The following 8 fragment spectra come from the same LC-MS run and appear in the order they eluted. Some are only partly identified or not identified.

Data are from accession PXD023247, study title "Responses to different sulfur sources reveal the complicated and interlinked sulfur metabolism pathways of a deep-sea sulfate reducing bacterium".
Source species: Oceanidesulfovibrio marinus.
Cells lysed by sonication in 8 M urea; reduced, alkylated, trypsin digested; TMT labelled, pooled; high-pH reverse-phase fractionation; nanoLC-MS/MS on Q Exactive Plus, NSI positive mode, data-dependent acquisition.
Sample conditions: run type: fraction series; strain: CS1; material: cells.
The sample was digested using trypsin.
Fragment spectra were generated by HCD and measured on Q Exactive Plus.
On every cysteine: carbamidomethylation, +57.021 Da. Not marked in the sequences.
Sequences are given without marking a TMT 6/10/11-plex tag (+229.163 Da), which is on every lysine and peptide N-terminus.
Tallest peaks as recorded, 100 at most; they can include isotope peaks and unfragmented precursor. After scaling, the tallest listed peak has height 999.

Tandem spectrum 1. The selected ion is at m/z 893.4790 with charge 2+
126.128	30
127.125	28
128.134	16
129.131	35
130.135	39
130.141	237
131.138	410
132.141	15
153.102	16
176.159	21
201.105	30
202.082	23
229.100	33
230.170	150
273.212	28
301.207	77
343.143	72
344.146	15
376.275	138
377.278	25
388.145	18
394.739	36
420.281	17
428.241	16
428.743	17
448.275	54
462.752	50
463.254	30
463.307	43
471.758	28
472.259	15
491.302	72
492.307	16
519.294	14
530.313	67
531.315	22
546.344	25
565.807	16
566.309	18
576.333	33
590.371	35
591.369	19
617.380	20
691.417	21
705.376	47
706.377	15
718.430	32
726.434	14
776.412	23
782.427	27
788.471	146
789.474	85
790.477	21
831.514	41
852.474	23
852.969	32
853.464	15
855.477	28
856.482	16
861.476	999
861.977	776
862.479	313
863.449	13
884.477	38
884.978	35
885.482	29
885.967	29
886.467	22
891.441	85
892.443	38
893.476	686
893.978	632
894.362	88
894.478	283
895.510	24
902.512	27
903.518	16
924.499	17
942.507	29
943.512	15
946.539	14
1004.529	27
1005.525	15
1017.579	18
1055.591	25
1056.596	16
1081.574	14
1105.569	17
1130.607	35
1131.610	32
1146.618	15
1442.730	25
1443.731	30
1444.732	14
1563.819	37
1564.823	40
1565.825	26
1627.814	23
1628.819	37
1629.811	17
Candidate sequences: {"AFQEADITAM[+15.9949]SK": "very strong, 99%"}
Error: +2.8 ppm
Share of listed intensity explained: 77%
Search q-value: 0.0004
Source protein: Acetolactate synthase (ilvB, A0ABX6NKT4)
Position in protein: 119-130
Fragment matches: y1+ 376.275, y2+ 463.307, y5+ 782.427, y6+ 895.510, y8+ 1081.574, b1+ 301.207, b2+ 448.275, b3+ 576.333, b4+ 705.376, b5+ 776.412, b6+ 891.441, b7+ 1004.529, b8+ 1105.569, y3-CH4SO+ 546.344, y4-CH4SO+ 617.380, y5-CH4SO+ 718.430, y6-CH4SO+ 831.514, y7-CH4SO+ 946.539, y8-CH4SO+ 1017.579, y9-CH4SO+ 1146.618, a1+ 273.212, a2+ 420.281, a6+ 863.449, precursor-CH4SO++ 861.476, precursor-H2O++ 884.477, precursor++ 893.476, whole tag 230.170, tag reporter 126.128, tag reporter 127.125, tag reporter 128.134, tag reporter 129.131, tag reporter 130.135, tag reporter 130.141, tag reporter 131.138, tag reporter isotope 132.141, y1+ isotope 377.278, b4+ isotope 706.377, precursor-CH4SO++ isotope 861.977, precursor-CH4SO++ 2nd isotope 862.479, precursor-H2O++ isotope 884.978, precursor-H2O++ 2nd isotope 885.482, b6+ isotope 892.443, precursor++ isotope 893.978, precursor++ 2nd isotope 894.478, b7+ isotope 1005.525

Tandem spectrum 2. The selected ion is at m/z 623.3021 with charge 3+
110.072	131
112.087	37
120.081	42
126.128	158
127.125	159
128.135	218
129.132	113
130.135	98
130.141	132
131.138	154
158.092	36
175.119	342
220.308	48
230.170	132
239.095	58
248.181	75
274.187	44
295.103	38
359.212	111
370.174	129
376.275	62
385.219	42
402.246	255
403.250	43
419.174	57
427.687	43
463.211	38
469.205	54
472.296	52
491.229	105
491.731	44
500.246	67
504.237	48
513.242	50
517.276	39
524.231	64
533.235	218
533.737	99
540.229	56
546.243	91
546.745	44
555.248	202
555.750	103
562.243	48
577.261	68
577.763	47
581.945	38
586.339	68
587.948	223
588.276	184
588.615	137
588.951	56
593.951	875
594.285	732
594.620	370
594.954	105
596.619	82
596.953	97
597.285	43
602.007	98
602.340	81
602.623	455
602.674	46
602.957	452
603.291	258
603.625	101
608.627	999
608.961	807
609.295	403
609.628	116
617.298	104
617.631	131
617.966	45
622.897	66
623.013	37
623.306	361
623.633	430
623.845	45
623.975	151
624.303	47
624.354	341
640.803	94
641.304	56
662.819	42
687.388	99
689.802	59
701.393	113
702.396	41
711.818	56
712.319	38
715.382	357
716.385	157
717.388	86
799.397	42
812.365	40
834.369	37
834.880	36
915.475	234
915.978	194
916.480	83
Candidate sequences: {"ELGGEPTTDLADQVR + a calcium ion in place of two protons (+37.947 Da) (site open)": "strong, 90%"}
Source protein: Bacterioferritin (DQK91_16975, A0A6P1ZEG7)
Position in protein: 67-81
Fragment matches: y1+ 175.119, y2+ 274.187, y3+ 402.246, y4+ 517.276, y6+ 701.393, y7++ 427.687, y10++ 577.261, b1+ 359.212, b2+ 472.296, b4+ 586.339, b5+ 715.382, y1-NH3+ 158.092, y3-NH3+ 385.219, y4-NH3+ 500.246, y7-NH3++ 419.174, y8-H2O++ 469.205, y13-H2O++ 689.802, a5+ 687.388, precursor-H2O+++ 617.298, precursor-NH3+++ 617.631, precursor+++ 623.306, R-NH3 immonium 112.087, whole tag 230.170, tag reporter 126.128, tag reporter 127.125, tag reporter 128.135, tag reporter 129.132, tag reporter 130.135, tag reporter 130.141, tag reporter 131.138, y3+ isotope 403.250, y10++ isotope 577.763, precursor-NH3+++ isotope 617.966, y6+ isotope 702.396, b5+ isotope 716.385, b5+ 2nd isotope 717.388

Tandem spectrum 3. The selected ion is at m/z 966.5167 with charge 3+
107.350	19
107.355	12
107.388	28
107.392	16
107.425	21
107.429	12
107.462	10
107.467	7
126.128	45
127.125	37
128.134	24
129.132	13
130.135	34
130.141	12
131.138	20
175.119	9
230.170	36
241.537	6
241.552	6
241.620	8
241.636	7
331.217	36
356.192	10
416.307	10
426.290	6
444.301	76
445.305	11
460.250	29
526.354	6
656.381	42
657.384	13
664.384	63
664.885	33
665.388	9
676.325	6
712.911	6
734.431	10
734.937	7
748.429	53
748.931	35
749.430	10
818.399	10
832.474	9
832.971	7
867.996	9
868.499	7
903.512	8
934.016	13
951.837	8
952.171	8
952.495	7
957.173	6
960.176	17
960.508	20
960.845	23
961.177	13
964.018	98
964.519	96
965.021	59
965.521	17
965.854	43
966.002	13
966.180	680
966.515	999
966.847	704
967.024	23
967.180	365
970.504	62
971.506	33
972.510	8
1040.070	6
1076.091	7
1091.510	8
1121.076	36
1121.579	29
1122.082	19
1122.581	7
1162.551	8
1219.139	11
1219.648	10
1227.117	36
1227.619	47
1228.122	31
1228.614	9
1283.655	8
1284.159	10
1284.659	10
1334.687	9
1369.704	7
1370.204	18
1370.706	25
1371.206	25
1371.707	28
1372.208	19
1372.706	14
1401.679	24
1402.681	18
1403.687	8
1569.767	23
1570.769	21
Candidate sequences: {"TLPDAGADKPAPAAACIAASESPTR at M+1": "very strong, 99%"}
Share of listed intensity explained: 91%
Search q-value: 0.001
Fragment matches: y1+ 175.119, y4+ 460.250, y6+ 676.325, y8+ 818.399, y10+ 1091.510, y11+ 1162.551, y14+ 1401.679, y16+ 1569.767, y17++ 964.018, y21++ 1121.076, y23++ 1227.117, y24++ 1283.655, b1+ 331.217, b2+ 444.301, b4+ 656.381, b8+ 970.504, b9++ 664.384, b10++ 712.911, b11++ 748.429, b13++ 832.474, b14++ 867.996, b15++ 903.512, b17++ 1040.070, b21++ 1219.139, y3-NH3+ 356.192, b2-H2O+ 426.290, a2+ 416.307, precursor-H2O+++ 960.176, precursor+++ 966.180, internal-KPA 526.354, whole tag 230.170, tag reporter 126.128, tag reporter 127.125, tag reporter 128.134, tag reporter 129.132, tag reporter 130.135, tag reporter 130.141, tag reporter 131.138, b2+ isotope 445.305, b4+ isotope 657.384, b9++ isotope 664.885, b9++ 2nd isotope 665.388, b11++ isotope 748.931, b11++ 2nd isotope 749.430, b13++ isotope 832.971, b14++ isotope 868.499, precursor-H2O+++ isotope 960.508, precursor-H2O+++ 2nd isotope 960.845, precursor-H2O+++ 3rd isotope 961.177, y17++ isotope 964.519, y17++ 2nd isotope 965.021, y17++ 3rd isotope 965.521, precursor+++ isotope 966.515, precursor+++ 2nd isotope 966.847, precursor+++ 3rd isotope 967.180, b8+ isotope 971.506, b8+ 2nd isotope 972.510, y21++ isotope 1121.579, y21++ 2nd isotope 1122.082, y21++ 3rd isotope 1122.581, b21++ isotope 1219.648, y23++ isotope 1227.619, y23++ 2nd isotope 1228.122, y23++ 3rd isotope 1228.614, y24++ isotope 1284.159, y24++ 2nd isotope 1284.659, y14+ isotope 1402.681, y14+ 2nd isotope 1403.687, y16+ isotope 1570.769

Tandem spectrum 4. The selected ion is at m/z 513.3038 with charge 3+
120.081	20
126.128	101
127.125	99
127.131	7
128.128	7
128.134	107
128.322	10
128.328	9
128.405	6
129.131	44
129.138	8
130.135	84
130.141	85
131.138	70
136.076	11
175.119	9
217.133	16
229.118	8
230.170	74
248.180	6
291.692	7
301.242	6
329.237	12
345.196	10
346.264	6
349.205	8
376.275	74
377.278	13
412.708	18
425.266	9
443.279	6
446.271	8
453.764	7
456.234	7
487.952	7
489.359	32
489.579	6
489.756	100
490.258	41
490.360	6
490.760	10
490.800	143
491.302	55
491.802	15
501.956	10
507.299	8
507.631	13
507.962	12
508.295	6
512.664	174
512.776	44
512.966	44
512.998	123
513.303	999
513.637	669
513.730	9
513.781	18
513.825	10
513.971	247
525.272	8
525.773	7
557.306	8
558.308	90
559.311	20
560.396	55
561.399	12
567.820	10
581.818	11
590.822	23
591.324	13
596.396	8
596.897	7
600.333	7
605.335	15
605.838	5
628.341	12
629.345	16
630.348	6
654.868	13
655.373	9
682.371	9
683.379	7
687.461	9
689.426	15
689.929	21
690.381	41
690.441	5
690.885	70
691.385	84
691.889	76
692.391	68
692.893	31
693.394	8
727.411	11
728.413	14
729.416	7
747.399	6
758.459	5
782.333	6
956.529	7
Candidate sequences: {"VNDAVIDAIK, carrying a sodium ion in place of a proton (+21.982 Da) at an undetermined site": "strong, 90%"}
Source protein: Acetate kinase (ackA, A0A6P1ZHA9)
Position in protein: 112-121
Fragment matches: y1+ 376.275, y2+ 489.359, y3+ 560.396, y4++ 349.205, y7++ 490.800, y9++ 605.335, b1+ 329.237, b2+ 443.279, b3+ 558.308, b4+ 629.345, b5+ 728.413, b2-H2O+ 425.266, a1+ 301.242, precursor-H2O+++ 507.299, precursor-NH3+++ 507.631, precursor+++ 513.303, whole tag 230.170, tag reporter 126.128, tag reporter 127.125, tag reporter 127.131, tag reporter 128.128, tag reporter 128.134, tag reporter 129.131, tag reporter 129.138, tag reporter 130.135, tag reporter 130.141, tag reporter 131.138, y1+ isotope 377.278, y7++ isotope 491.302, y7++ 2nd isotope 491.802, precursor-NH3+++ isotope 507.962, precursor-NH3+++ 2nd isotope 508.295, precursor+++ isotope 513.637, b3+ isotope 559.311, y3+ isotope 561.399, y9++ isotope 605.838, b4+ isotope 630.348, b5+ isotope 729.416

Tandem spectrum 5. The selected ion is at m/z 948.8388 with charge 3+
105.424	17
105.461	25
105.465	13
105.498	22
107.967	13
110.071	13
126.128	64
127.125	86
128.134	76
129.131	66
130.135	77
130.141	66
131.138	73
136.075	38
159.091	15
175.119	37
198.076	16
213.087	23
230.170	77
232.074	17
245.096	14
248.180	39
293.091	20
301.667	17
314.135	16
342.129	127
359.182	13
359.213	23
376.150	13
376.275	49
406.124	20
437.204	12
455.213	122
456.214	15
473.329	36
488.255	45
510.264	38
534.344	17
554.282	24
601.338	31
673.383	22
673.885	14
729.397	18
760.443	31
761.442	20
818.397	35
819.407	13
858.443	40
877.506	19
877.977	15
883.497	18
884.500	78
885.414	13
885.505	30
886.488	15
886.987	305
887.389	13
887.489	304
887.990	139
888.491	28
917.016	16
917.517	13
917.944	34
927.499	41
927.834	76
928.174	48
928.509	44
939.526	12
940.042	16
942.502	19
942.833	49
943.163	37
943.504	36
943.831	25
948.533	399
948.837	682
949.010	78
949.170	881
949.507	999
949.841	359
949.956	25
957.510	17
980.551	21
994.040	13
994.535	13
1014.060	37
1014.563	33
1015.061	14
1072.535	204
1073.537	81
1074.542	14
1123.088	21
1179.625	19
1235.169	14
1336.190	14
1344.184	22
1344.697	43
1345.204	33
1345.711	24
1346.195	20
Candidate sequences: {"EELGAEVDPSSGVGIKPICAW[+15.9949]R": "moderate, 75%"}
Fragment matches: y1+ 175.119, y6+ 818.397, y9++ 673.383, y14++ 886.987, y16++ 994.040, b1+ 359.213, b2+ 488.255, b3+ 601.338, b5+ 729.397, b6+ 858.443, b7+ 957.510, b8+ 1072.535, b16++ 1014.060, y2-H2O+ 359.182, y14-H2O++ 877.977, precursor-H2O+++ 942.833, precursor+++ 948.837, W immonium 159.091, whole tag 230.170, tag reporter 126.128, tag reporter 127.125, tag reporter 128.134, tag reporter 129.131, tag reporter 130.135, tag reporter 130.141, tag reporter 131.138, y9++ isotope 673.885, y6+ isotope 819.407, y14++ isotope 887.489, y14++ 2nd isotope 887.990, y14++ 3rd isotope 888.491, precursor-H2O+++ isotope 943.163, precursor-H2O+++ 2nd isotope 943.504, precursor-H2O+++ 3rd isotope 943.831, precursor+++ isotope 949.170, precursor+++ 2nd isotope 949.507, precursor+++ 3rd isotope 949.841, y16++ isotope 994.535, b16++ isotope 1014.563, b16++ 2nd isotope 1015.061, b8+ isotope 1073.537, b8+ 2nd isotope 1074.542

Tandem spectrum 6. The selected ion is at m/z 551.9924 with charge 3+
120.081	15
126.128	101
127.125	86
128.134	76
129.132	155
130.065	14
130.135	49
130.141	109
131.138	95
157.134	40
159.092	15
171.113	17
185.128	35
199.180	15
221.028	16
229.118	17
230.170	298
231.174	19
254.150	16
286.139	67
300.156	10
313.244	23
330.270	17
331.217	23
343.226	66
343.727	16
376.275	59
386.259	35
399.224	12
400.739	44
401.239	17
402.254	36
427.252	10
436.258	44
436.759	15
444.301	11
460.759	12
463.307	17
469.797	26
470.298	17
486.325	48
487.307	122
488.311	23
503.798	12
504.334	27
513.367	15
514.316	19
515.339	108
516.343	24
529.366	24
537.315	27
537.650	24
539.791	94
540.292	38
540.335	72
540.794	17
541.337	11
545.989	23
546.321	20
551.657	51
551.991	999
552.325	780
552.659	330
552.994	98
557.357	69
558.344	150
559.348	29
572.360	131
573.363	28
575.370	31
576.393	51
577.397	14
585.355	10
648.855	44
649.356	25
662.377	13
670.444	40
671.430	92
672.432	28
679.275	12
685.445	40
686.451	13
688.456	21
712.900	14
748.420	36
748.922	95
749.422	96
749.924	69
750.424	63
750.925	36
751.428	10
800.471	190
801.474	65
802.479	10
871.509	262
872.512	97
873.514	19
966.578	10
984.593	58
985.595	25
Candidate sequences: {"TILWPTDLSK with a sodium ion in place of a proton (+21.982 Da) (unlocalised)": "weak, 40%"}
Fragment matches: y1+ 376.275, y2+ 463.307, y3+ 576.393, y9++ 662.377, b1+ 331.217, b2+ 444.301, precursor-H2O+++ 545.989, precursor+++ 551.991, W immonium 159.092, whole tag 230.170, tag reporter 126.128, tag reporter 127.125, tag reporter 128.134, tag reporter 129.132, tag reporter 130.135, tag reporter 130.141, tag reporter 131.138, whole tag isotope 231.174, precursor-H2O+++ isotope 546.321, precursor+++ isotope 552.325, precursor+++ 2nd isotope 552.659, precursor+++ 3rd isotope 552.994, y3+ isotope 577.397

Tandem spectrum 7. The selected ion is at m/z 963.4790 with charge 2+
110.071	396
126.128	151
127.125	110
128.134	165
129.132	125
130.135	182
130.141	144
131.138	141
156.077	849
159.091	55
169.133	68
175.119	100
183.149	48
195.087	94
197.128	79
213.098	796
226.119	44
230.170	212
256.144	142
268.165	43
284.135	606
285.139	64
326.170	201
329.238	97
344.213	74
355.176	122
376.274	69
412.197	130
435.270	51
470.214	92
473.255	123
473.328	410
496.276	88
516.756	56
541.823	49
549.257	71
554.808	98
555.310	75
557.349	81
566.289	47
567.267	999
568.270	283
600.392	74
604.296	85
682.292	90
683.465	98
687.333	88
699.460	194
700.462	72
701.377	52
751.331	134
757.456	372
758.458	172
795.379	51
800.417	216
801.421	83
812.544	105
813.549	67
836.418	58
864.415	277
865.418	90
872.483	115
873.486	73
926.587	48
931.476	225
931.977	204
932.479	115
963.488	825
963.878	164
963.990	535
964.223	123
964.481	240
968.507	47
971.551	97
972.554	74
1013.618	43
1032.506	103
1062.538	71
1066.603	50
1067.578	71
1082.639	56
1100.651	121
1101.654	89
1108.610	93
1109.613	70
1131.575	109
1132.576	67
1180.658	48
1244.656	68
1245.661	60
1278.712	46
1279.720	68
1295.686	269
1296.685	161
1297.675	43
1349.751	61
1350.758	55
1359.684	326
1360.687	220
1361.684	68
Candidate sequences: {"NEMM[+15.9949]LPAVLDPWAGH": "very strong, 98%"}
Error: +2.9 ppm
Share of listed intensity explained: 62%
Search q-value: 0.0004
Source protein: Electron transfer flavoprotein subunit beta (DQK91_00990, A0A6P1ZL71)
Position in protein: 32-46
Fragment matches: y1+ 156.077, y2+ 213.098, y3+ 284.135, y4+ 470.214, y5+ 567.267, y6+ 682.292, y7+ 795.379, y10+ 1062.538, b1+ 344.213, b2+ 473.255, b3+ 604.296, b4+ 751.331, b5+ 864.415, b7+ 1032.506, b8+ 1131.575, b9+ 1244.656, b10+ 1359.684, y2-H2O+ 195.087, b4-CH4SO+ 687.333, b5-CH4SO+ 800.417, b7-CH4SO+ 968.507, b8-CH4SO+ 1067.578, b9-CH4SO+ 1180.658, b10-CH4SO+ 1295.686, a5+ 836.418, precursor-CH4SO++ 931.476, internal-PAV 268.165, internal-LDP 326.170, internal-PWA 355.176, internal-PWAG 412.197, internal-PAVLD 496.276, H immonium 110.071, W immonium 159.091, whole tag 230.170, tag reporter 126.128, tag reporter 127.125, tag reporter 128.134, tag reporter 129.132, tag reporter 130.135, tag reporter 130.141, tag reporter 131.138, y3+ isotope 285.139, y5+ isotope 568.270, b5-CH4SO+ isotope 801.421, b5+ isotope 865.418, precursor-CH4SO++ isotope 931.977, precursor-CH4SO++ 2nd isotope 932.479, b8+ isotope 1132.576, b9+ isotope 1245.661, b10-CH4SO+ isotope 1296.685, b10+ isotope 1360.687, b10+ 2nd isotope 1361.684

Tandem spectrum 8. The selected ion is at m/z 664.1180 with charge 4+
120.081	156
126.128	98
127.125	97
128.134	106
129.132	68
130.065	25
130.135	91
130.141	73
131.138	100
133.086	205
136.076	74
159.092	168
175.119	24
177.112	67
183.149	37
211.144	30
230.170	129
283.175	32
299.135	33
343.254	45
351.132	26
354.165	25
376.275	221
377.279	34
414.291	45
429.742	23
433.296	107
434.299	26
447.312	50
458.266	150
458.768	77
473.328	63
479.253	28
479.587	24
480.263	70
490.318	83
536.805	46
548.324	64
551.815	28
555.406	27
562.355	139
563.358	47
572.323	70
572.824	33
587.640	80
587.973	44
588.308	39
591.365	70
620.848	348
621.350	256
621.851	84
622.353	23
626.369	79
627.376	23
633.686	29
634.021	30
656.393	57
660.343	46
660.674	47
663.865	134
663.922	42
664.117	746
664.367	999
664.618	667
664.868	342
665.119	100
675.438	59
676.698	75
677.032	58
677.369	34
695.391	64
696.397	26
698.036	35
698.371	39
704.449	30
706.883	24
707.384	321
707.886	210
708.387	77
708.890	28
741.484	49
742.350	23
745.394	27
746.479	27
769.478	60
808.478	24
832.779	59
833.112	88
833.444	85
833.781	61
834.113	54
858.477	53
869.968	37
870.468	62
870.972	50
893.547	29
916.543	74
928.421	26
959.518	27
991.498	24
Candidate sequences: {"IAPDEGKEDPLDFALWK and a sodium ion in place of a proton (+21.982 Da), position not fixed by the fragments": "strong, 90%"}
Source protein: Cysteine--tRNA ligase (cysS, A0ABX6NER0)
Position in protein: 168-184
Fragment matches: y1+ 376.275, y2+ 562.355, y3+ 675.438, y4+ 746.479, y5+ 893.547, y7++ 572.323, y8++ 620.848, y12+++ 633.686, y13+++ 676.698, b1+ 343.254, b2+ 414.291, b4+ 626.369, b9++ 707.384, precursor++++ 664.117, F immonium 120.081, W immonium 159.092, whole tag 230.170, tag reporter 126.128, tag reporter 127.125, tag reporter 128.134, tag reporter 129.132, tag reporter 130.135, tag reporter 130.141, tag reporter 131.138, y1+ isotope 377.279, y2+ isotope 563.358, y7++ isotope 572.824, y8++ isotope 621.350, y8++ 2nd isotope 621.851, y8++ 3rd isotope 622.353, b4+ isotope 627.376, y12+++ isotope 634.021, precursor++++ isotope 664.367, precursor++++ 2nd isotope 664.618, precursor++++ 3rd isotope 664.868, y13+++ isotope 677.032, y13+++ 2nd isotope 677.369, b9++ isotope 707.886, b9++ 2nd isotope 708.387, b9++ 3rd isotope 708.890